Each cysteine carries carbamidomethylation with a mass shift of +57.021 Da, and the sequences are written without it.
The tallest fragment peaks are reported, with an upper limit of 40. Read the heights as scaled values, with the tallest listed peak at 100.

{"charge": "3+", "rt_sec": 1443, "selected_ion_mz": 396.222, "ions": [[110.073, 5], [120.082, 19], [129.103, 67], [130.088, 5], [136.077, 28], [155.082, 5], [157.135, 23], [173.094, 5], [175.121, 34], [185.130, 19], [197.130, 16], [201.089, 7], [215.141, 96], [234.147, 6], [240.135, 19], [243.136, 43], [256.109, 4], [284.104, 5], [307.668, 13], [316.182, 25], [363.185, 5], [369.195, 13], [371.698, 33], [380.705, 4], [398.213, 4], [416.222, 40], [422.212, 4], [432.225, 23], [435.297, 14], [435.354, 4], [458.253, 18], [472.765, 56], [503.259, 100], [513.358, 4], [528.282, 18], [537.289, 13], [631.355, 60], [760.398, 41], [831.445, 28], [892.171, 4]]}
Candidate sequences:
1) [Acetyl]-AELAEKAEKR - 30%
2) MREVRPSPSK - 10%
3) AELAEKAEK[Acetyl]R - 10%
Fragment annotation (best match): 175.121 y(1), 369.195 b(7)-H2O^2+

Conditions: The sample analysed here came from Homo sapiens. Fragmentation method: HCD.